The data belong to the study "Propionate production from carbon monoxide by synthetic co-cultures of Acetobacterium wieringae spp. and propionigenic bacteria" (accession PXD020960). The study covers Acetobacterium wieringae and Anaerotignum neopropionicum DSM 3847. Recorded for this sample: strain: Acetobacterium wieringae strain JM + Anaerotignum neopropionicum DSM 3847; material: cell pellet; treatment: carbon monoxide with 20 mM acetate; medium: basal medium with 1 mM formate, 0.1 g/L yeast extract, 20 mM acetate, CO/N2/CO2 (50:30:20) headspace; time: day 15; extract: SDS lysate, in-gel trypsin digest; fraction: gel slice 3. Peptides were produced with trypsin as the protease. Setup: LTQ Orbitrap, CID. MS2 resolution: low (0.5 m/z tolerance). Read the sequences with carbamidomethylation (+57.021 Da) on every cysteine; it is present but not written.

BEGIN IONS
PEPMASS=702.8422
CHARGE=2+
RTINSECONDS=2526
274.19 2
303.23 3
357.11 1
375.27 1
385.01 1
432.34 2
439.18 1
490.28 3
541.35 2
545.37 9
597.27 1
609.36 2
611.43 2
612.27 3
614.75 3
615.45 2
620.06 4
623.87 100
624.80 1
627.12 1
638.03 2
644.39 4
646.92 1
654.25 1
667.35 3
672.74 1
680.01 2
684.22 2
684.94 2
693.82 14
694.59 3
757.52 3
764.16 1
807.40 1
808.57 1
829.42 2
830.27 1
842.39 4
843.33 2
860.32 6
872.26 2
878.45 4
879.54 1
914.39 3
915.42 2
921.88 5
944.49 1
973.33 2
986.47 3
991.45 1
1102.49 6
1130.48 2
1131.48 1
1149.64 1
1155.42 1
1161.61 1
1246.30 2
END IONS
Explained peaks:
  303.23 y2
  545.37 y4
  623.87 y10++
  644.39 y5
  667.35 y11++
  693.82 prec-H2O++
  757.52 y6
  842.39 b8-H2O
  860.32 b8
  986.47 y8
  1102.49 b10
Interpretation: ASPYNDLVLEHF (almost certain, 99%)
Mods: none; Chemical formula: C65H93N15O20; Calculated mass: 1403.6721 Da; Intensity explained: 64%; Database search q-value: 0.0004; Measured neutral mass: 1403.670 Da; Peptide ends: one end was not made by the enzyme